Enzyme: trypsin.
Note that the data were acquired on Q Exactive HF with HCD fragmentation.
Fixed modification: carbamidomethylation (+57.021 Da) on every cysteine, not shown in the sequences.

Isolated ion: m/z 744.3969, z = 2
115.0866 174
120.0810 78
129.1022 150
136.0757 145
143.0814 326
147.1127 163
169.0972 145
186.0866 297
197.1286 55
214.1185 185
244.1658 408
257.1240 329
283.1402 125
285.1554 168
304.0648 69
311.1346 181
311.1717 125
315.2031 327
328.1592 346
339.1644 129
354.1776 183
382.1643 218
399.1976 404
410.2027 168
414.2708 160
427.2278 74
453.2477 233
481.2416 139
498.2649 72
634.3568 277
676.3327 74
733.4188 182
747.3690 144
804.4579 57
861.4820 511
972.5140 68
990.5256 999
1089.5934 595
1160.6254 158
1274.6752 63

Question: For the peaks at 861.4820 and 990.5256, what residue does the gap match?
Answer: Difference 129.0436, in line with glutamate (E) (residue mass 129.0426).

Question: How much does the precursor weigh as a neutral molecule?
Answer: Result 1486.779 Da; calc: (m/z − 1.00728) × 2.

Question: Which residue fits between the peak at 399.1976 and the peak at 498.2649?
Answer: They sit 99.0673 apart, and that matches valine (V) (residue mass 99.0684).

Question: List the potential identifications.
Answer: AAANAVEGAVGYVAPK (confidence 0.99)

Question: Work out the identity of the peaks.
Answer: [(147.1127, "y1"), (244.1658, "y2"), (315.2031, "y3"), (414.2708, "y4"), (634.3568, "y6"), (733.4188, "y7"), (804.4579, "y8"), (861.4820, "y9"), (990.5256, "y10"), (1089.5934, "y11"), (1160.6254, "y12"), (1274.6752, "y13"), (143.0814, "b2"), (214.1185, "b3"), (328.1592, "b4"), (399.1976, "b5"), (498.2649, "b6"), (129.1022, "y1-H2O"), (972.5140, "y10-H2O"), (311.1346, "b4-NH3"), (481.2416, "b6-NH3"), (115.0866, "a2"), (169.0972, "AP internal"), (186.0866, "AN internal"), (257.1240, "AAN internal"), (285.1554, "NAV internal"), (136.0757, "Imm-Y")]

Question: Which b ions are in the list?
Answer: b2, b3, b4, b5 and b6.

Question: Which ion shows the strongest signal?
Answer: m/z 990.5256 corresponds to y10, i.e. the last 10 residues (EGAVGYVAPK), charge 1+.